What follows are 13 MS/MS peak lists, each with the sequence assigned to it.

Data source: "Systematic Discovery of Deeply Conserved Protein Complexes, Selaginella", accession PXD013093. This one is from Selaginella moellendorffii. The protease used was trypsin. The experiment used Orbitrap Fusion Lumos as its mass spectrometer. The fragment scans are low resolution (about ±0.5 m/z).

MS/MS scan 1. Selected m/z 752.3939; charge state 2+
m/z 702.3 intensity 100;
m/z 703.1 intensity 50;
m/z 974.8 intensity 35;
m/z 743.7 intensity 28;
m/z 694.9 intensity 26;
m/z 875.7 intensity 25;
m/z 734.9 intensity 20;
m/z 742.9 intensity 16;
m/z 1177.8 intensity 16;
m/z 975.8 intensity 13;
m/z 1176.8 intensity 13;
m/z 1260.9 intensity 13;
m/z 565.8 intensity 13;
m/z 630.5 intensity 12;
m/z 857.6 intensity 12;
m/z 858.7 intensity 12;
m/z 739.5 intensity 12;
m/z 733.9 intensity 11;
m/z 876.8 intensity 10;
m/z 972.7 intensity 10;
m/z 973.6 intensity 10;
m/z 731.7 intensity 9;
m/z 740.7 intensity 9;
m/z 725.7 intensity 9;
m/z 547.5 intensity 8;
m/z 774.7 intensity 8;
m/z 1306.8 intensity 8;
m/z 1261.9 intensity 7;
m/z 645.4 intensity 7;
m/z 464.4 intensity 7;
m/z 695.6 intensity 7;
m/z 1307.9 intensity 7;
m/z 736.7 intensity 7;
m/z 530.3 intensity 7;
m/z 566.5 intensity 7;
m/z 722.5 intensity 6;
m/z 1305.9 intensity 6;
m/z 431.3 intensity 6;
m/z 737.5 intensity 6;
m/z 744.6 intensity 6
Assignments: 547.5 -> y4; 774.7 -> y6 +NL; 875.7 -> y7 +T; 974.8 -> y8 +V; 630.5 -> y11++ +EGV; 431.3 -> b4; 530.3 -> b5 +V; 1260.9 -> b11; 857.6 -> y7-H2O; 743.7 -> p-H2O++; 876.8 -> y7 M+1; 975.8 -> y8 M+1; 1261.9 -> b11 M+1
Proposed sequence: DEEGVVTNLFRPK, 0.99
Modified residues: none; Bond coverage: 7 of 12; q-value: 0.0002; Order not fixed by the main ion series: D1-E2, E3-G4, N8-L9, F10-R11, P12-K13

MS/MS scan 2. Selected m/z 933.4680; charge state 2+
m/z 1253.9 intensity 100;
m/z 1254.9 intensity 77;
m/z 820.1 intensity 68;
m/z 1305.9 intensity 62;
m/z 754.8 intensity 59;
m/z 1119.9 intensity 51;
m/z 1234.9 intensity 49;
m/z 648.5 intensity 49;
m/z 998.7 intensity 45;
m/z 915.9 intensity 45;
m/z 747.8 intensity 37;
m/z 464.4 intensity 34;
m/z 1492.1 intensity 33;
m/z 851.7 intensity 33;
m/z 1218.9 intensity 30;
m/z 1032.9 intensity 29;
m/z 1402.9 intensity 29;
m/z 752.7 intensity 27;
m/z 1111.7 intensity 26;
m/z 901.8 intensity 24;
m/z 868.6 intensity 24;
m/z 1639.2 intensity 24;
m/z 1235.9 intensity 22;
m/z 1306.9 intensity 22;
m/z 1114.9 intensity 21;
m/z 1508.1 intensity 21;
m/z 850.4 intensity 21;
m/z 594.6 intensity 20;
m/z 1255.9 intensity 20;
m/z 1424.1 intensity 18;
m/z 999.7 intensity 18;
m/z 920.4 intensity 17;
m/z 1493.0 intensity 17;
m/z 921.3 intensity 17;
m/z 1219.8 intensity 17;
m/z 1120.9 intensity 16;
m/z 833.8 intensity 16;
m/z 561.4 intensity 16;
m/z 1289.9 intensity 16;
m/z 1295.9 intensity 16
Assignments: 464.4 -> y4; 648.5 -> y6 +AI; 1032.9 -> y10; 1119.9 -> y11 +S; 1234.9 -> y12 +D; 1305.9 -> y13 +A; 1492.1 -> y14 +W; 1639.2 -> y15 +F; 820.1 -> y15++; 561.4 -> b4; 1218.9 -> b11; 1289.9 -> b12 +A; 1402.9 -> b13 +I; 747.8 -> y7 or b6; 1120.9 -> y11 M+1; 1219.8 -> b11 M+1; 1235.9 -> y12 M+1; 1306.9 -> y13 M+1; 1493.0 -> y14 M+1
Proposed sequence: NIFWADSGDLVAITSEK, 0.99
Modified residues: none; Bond coverage: 9 of 16; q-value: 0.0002; Order not fixed by the main ion series: N1-I2, G8-V11, T14-K17

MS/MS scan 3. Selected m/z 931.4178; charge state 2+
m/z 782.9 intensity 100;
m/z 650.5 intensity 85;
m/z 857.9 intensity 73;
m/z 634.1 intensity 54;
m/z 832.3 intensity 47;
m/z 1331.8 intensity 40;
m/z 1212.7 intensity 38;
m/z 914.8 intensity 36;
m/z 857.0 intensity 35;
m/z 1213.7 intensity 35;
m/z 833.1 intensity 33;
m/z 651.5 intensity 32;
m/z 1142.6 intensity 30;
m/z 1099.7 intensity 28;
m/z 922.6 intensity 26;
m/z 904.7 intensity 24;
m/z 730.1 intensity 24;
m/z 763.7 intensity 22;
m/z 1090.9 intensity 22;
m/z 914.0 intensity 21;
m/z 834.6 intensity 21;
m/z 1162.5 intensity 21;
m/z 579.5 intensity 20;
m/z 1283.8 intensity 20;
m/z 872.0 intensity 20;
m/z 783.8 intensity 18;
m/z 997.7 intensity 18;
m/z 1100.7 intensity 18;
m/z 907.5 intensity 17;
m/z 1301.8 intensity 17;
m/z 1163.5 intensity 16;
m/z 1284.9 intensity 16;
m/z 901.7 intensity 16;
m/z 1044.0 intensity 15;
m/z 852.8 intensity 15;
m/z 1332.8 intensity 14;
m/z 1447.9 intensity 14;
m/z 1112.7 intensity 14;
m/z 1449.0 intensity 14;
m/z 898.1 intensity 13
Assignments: 579.5 -> y4; 650.5 -> y5 +A; 763.7 -> y6 +I; 834.6 -> y7 +A; 997.7 -> y8 +Y; 1112.7 -> y9 +D; 1447.9 -> y12 +GDY; 1099.7 -> b10; 1212.7 -> b11 +I; 1283.8 -> b12 +A; 922.6 -> p-H2O++; 651.5 -> y5 M+1; 1100.7 -> b10 M+1; 1213.7 -> b11 M+1; 1284.9 -> b12 M+1; 1449.0 -> y12 M+1
Proposed sequence: DIDAGDYDYAIAFQER, 0.90
Modified residues: none; Bond coverage: 7 of 15; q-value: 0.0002; Order not fixed by the main ion series: D1-A4, G5-Y7, F13-R16

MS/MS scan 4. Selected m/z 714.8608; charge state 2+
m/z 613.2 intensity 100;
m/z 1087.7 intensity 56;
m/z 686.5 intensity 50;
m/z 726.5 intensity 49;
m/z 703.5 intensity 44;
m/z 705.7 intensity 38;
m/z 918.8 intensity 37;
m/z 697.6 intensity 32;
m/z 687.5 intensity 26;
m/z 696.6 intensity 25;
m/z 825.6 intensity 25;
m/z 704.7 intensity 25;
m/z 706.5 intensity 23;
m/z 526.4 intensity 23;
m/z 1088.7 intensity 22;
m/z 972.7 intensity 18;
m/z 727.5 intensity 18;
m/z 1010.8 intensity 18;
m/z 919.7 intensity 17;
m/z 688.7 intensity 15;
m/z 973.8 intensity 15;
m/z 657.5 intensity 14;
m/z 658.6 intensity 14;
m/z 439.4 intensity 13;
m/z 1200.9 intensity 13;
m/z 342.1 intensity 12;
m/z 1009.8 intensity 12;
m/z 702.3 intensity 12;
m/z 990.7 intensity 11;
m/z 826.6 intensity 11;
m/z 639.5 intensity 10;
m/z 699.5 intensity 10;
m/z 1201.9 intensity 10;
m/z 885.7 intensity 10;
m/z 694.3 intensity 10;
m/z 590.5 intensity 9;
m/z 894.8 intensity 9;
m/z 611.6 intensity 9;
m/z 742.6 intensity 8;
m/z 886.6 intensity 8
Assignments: 526.4 -> y4; 639.5 -> y5 +L; 726.5 -> y6 +S; 825.6 -> y7 +V; 972.7 -> y8 +F; 1087.7 -> y9 +D; 1200.9 -> y10 +I; 703.5 -> b6; 990.7 -> b9 +SLS; 686.5 -> b6-NH3; 885.7 -> b8-H2O; 439.4 -> y3 or b4-H2O; 705.7 -> p-H2O++; 687.5 -> b6-NH3 M+1; 727.5 -> y6 M+1; 826.6 -> y7 M+1; 1088.7 -> y9 M+1; 1201.9 -> y10 M+1
Proposed sequence: NNIDFVSLSYTR, 0.99
Modified residues: none; Bond coverage: 8 of 11; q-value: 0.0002; Order not fixed by the main ion series: Y10-R12

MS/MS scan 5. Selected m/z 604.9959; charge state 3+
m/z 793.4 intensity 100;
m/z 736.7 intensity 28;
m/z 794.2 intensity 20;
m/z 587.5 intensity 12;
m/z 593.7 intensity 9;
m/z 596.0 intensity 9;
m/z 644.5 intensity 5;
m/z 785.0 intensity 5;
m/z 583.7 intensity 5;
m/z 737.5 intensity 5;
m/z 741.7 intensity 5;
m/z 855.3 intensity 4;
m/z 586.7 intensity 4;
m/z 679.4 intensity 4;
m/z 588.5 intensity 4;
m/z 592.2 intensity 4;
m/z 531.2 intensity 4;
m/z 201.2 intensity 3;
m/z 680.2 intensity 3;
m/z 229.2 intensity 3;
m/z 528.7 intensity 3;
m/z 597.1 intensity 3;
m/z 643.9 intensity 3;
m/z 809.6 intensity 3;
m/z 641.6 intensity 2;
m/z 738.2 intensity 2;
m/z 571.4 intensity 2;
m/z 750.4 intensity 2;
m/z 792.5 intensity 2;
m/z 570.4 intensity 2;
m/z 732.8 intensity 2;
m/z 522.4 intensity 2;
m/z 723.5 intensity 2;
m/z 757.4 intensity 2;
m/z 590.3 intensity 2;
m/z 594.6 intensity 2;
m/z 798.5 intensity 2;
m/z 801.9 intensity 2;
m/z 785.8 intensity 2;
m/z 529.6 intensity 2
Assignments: 587.5 -> y9++; 643.9 -> y10++ +L; 679.4 -> y11++ +A; 736.7 -> y12++ +N; 793.4 -> y13++ +L; 229.2 -> b2 +DI; 201.2 -> a2
Proposed sequence: DILNALIEEIKQEER, 0.90
Modified residues: none; Bond coverage: 5 of 14; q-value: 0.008; Order not fixed by the main ion series: D1-I2, I7-R15

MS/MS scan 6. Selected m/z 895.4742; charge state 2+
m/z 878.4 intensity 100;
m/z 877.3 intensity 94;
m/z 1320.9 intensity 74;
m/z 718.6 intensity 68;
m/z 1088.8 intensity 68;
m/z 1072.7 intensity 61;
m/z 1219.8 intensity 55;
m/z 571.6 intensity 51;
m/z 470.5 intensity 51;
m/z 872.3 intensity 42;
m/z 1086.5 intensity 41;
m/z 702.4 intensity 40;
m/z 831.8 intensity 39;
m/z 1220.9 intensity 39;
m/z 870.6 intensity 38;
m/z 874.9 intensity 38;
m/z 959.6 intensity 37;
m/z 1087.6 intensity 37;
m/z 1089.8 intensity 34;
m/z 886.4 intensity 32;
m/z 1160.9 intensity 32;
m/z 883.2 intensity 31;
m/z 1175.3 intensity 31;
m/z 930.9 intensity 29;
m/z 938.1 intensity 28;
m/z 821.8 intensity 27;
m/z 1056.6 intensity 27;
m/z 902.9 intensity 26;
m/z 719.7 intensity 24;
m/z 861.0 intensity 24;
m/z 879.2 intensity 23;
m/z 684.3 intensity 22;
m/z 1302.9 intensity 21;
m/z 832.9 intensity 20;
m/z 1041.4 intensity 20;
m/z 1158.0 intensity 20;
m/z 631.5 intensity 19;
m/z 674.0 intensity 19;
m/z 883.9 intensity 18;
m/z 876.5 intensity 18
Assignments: 470.5 -> y4; 571.6 -> y5 +T; 718.6 -> y6 +F; 831.8 -> y7 +I; 902.9 -> y8 +A; 1088.8 -> y9 +W; 631.5 -> b6; 702.4 -> b7 +A; 959.6 -> b9 +WA; 1072.7 -> b10 +I; 1219.8 -> b11 +F; 1320.9 -> b12 +T; 684.3 -> b7-H2O; 1302.9 -> b12-H2O; 886.4 -> p-H2O++; 719.7 -> y6 M+1; 832.9 -> y7 M+1; 1089.8 -> y9 M+1; 1220.9 -> b11 M+1
Proposed sequence: SDELDAAWAIFTPLLK, 0.90
Modified residues: none; Bond coverage: 7 of 15; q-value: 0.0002; Order not fixed by the main ion series: S1-A6, P13-K16

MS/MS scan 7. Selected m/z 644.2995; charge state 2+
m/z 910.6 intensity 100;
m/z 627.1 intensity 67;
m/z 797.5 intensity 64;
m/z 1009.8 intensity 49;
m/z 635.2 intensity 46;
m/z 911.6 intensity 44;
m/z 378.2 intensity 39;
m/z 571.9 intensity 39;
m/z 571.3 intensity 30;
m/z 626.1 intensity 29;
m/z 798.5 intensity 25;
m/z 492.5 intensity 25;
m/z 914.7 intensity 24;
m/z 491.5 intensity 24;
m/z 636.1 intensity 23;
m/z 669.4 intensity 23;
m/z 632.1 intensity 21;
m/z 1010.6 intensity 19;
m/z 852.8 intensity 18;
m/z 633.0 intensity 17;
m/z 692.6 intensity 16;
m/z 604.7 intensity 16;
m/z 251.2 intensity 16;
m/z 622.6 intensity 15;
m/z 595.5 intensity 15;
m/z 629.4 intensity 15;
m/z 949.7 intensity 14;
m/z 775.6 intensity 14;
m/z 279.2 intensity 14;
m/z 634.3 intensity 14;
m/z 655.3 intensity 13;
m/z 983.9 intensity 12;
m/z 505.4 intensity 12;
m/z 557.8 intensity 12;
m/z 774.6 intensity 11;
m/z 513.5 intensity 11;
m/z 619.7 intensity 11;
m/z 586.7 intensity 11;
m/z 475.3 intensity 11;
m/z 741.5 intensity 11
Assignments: 669.4 -> y5; 797.5 -> y6 +Q; 910.6 -> y7 +I; 1009.8 -> y8 +V; 505.4 -> y8++; 279.2 -> b2 +DY; 378.2 -> b3 +V; 491.5 -> b4 +I; 635.2 -> p-H2O++; 798.5 -> y6 M+1; 911.6 -> y7 M+1
Proposed sequence: DYVIQEDFMK, 0.99
Modified residues: none; Bond coverage: 4 of 9; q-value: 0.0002; Order not fixed by the main ion series: D1-Y2, E6-K10

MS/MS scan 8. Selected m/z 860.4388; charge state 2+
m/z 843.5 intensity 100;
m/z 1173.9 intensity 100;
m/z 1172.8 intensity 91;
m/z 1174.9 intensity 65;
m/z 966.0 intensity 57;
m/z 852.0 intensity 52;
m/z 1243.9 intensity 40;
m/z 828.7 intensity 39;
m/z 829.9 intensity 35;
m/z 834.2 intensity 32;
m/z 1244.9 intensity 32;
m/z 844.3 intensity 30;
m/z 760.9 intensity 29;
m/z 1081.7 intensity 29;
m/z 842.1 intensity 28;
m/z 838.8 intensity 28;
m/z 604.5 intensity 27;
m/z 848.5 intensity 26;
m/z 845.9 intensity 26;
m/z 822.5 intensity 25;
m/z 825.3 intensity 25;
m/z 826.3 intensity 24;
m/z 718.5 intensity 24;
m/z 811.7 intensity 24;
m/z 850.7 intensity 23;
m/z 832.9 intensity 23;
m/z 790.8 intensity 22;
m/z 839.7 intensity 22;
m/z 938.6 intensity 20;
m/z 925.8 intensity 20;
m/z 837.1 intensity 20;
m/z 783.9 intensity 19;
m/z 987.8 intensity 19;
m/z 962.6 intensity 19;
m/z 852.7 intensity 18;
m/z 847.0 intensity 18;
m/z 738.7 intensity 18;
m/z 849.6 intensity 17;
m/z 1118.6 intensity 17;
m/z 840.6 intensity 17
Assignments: 938.6 -> y8; 1172.8 -> y10 +PH; 1243.9 -> y11 +A; 1244.9 -> y11 M+1
Proposed sequence: VTYIAPHGQYSLQDK, 0.90
Modified residues: none; Bond coverage: 3 of 14; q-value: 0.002; Order not fixed by the main ion series: V1-I4, P6-H7, G8-K15

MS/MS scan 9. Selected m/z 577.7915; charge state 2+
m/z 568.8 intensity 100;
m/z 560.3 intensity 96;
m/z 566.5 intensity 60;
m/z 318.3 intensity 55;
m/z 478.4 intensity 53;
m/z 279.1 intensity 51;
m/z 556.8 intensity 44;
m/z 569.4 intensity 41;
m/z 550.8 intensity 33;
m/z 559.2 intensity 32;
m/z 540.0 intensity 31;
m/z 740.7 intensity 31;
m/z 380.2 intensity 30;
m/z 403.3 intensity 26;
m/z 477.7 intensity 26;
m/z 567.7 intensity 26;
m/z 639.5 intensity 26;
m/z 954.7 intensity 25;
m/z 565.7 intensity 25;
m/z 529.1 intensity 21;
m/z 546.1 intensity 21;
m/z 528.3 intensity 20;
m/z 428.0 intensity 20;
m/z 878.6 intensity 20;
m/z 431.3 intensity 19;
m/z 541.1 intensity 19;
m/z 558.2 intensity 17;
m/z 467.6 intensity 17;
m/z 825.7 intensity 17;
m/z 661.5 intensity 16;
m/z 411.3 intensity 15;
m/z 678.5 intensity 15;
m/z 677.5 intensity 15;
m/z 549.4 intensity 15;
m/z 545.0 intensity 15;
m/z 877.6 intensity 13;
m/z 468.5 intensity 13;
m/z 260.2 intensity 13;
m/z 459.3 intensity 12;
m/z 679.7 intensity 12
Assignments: 478.4 -> y4; 678.5 -> y6 +VT; 825.7 -> y7 +M(ox); 954.7 -> y8 +E; 677.5 -> b6; 661.5 -> y6-NH3; 459.3 -> b4-H2O; 568.8 -> p-H2O++
Proposed sequence: VTEM(ox)VTPSFK, 0.99
Modified residues: oxidation on M4; Bond coverage: 4 of 9; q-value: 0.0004; Order not fixed by the main ion series: V1-T2, V5-T6, P7-K10

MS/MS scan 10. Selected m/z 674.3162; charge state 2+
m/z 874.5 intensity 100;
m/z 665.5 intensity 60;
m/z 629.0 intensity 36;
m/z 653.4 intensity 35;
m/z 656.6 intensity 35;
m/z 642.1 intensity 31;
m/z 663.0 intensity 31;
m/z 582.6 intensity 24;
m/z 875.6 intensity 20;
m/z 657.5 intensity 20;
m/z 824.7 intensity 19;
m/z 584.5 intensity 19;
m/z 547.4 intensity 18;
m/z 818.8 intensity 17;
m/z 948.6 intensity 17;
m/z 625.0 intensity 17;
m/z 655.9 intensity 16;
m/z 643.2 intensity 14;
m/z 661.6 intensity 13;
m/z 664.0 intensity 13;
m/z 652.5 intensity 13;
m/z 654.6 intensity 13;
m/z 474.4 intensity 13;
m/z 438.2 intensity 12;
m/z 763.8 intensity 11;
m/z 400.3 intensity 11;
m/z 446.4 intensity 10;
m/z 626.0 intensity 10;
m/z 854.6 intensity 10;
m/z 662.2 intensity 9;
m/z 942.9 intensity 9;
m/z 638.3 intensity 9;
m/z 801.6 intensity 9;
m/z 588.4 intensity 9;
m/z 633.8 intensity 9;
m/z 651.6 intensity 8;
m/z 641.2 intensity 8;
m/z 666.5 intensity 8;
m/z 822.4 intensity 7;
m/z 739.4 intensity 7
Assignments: 400.3 -> y3 +PQR; 547.4 -> y4 +M(ox); 874.5 -> y7 +PTE; 582.6 -> y10++ +SSD; 474.4 -> b5; 801.6 -> b8 +PTE; 948.6 -> b9 +M(ox); 446.4 -> a5; 665.5 -> p-H2O++; 875.6 -> y7 M+1
Proposed sequence: IASSDPTEM(ox)PQR, 0.85; alternatively something else, 0.15
Modified residues: oxidation on M9; Bond coverage: 4 of 11; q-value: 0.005; Order not fixed by the main ion series: I1-A2, S3-D5, P6-E8, P10-R12

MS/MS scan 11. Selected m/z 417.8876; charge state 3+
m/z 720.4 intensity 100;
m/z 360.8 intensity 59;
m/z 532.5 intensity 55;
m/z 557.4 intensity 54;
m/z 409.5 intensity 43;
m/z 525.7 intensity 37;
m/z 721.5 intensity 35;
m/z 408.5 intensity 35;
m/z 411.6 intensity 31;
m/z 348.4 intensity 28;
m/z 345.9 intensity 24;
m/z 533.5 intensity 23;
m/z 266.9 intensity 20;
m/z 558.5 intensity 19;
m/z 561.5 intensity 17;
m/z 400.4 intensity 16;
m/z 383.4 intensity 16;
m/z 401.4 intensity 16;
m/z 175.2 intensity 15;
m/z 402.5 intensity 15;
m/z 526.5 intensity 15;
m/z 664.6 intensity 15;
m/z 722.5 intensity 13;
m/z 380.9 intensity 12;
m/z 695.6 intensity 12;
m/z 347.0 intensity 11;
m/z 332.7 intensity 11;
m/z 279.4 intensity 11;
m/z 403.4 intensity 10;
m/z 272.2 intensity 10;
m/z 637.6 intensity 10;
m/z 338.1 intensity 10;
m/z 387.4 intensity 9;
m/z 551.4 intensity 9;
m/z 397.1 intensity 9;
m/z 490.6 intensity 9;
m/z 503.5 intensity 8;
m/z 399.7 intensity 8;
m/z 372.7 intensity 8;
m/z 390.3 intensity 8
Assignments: 175.2 -> y1 +R; 272.2 -> y2 +P; 532.5 -> y4 +IF; 266.9 -> y4++; 695.6 -> y5 +Y; 348.4 -> y5++; 557.4 -> b5; 279.4 -> b5++; 720.4 -> b6 +Y; 360.8 -> b6++; 408.5 -> b7-H2O++; 533.5 -> y4 M+1; 558.5 -> b5 M+1; 721.5 -> b6 M+1
Proposed sequence: RAEEAYIFPR, 0.99
Modified residues: none; Bond coverage: 4 of 9; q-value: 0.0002; Order not fixed by the main ion series: R1-A5, I7-F8

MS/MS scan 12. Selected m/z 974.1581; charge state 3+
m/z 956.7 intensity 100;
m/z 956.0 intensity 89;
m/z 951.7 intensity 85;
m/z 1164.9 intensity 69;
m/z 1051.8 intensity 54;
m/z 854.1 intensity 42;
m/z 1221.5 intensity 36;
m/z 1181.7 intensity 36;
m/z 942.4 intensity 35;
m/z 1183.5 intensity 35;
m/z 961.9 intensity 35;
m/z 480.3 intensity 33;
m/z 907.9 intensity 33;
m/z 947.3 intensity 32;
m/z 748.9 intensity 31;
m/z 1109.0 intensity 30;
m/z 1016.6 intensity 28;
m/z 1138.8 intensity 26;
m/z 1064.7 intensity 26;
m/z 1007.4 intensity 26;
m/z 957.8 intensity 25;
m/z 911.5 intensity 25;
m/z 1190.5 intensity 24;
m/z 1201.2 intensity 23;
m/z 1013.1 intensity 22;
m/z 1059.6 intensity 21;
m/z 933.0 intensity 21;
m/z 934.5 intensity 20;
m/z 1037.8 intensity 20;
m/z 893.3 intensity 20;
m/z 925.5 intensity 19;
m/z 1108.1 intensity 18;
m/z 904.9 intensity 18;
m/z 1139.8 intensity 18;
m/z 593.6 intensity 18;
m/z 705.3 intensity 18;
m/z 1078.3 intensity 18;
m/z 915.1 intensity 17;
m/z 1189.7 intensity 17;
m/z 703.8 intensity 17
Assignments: 480.3 -> y4; 593.6 -> y5 +L; 1037.8 -> y9; 1190.5 -> y22++; 942.4 -> b19++; 1051.8 -> b21++ +M(ox)A; 1108.1 -> b22++ +L; 1164.9 -> b23++ +L; 1221.5 -> b24++ +L
Proposed sequence: GVAVTNTPDVLTDETADLAM(ox)ALLLGTM(ox)R, 0.90
Modified residues: oxidation on M20 and oxidation on M27; Bond coverage: 6 of 27; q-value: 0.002; Order not fixed by the main ion series: G1-N6, T7-A19, M20-A21, G25-R28

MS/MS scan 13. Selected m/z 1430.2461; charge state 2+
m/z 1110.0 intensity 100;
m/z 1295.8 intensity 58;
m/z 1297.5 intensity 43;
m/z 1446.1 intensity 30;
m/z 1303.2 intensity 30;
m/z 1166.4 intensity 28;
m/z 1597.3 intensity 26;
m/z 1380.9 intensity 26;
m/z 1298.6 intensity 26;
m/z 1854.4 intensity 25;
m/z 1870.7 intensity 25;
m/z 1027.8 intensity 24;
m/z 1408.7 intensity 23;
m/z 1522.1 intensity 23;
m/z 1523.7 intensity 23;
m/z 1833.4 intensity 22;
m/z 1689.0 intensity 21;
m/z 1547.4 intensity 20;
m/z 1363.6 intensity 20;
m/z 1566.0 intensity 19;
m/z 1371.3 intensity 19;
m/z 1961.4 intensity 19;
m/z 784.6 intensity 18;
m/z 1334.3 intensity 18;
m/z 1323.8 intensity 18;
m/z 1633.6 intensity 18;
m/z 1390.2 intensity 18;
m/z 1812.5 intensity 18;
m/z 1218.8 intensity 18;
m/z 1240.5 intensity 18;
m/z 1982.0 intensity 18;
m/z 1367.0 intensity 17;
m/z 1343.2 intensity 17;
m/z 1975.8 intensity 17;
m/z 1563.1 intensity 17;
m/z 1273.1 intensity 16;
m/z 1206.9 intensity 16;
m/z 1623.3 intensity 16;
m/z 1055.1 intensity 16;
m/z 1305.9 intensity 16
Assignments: 784.6 -> y7; 1027.8 -> y9 +NE; 1305.9 -> y11 +YD; 1563.1 -> y13 +QE; 1110.0 -> y19++; 1166.4 -> y20++ +I
Proposed sequence: SVNEVIPGQFLLQEYDNEPSILLNK, 0.90
Modified residues: none; Bond coverage: 6 of 24; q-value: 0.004; Order not fixed by the main ion series: S1-V5, P7-L12, Q13-E14, Y15-D16, N17-E18, P19-K25